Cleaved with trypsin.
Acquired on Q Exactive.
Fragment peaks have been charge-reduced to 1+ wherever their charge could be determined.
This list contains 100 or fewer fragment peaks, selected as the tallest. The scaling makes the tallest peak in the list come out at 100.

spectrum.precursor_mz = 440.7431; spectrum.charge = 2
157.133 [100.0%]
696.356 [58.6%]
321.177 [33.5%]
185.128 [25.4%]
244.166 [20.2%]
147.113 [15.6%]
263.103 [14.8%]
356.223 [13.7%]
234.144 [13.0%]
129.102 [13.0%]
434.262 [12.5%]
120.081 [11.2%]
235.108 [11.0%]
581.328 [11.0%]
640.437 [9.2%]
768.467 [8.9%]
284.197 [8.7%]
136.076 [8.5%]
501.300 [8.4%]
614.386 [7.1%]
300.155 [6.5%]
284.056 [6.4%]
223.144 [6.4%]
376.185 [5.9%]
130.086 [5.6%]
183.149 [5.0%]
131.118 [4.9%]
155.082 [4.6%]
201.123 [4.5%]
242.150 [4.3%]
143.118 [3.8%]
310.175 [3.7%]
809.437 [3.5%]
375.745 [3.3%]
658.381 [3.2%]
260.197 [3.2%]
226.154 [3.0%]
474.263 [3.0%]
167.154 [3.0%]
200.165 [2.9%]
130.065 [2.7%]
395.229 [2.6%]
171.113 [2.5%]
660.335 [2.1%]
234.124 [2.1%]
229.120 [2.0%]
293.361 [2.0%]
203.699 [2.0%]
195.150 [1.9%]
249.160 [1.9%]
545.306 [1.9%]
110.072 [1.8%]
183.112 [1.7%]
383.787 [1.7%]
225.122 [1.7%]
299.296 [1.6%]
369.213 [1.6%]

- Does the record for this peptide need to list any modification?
  No, there is none to report.

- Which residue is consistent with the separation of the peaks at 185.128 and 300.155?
  The gap amounts to 115.027; the matching residue is aspartate (D) at residue mass 115.027.

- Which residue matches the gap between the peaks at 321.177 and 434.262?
  Gap of 113.085 observed, consistent with residue mass 113.084 for leucine or isoleucine (L/I).

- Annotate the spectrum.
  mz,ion
147.113,y1 +K
234.144,y2 +S
321.177,y3 +S
434.262,y4 +I
581.328,y5 +F
696.356,y6 +D
809.437,y7 +L
185.128,b2 +AL
300.155,b3 +D
129.102,y1-H2O
130.086,y1-NH3
157.133,a2
183.112,internal-IS-H2O
201.123,internal-IS
229.120,internal-LD
235.108,internal-DF-CO
263.103,internal-DF
376.185,internal-LDF
120.081,Imm-F

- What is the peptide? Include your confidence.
  ALDFISSK
How sure: near certain, 99%

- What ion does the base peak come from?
  At m/z 157.133: a2, corresponding to the first 2 residues (AL), charge 1+, minus CO.

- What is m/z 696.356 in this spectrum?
  m/z 696.356 is labelled y6, which refers to the last 6 residues (DFISSK), charge 1+.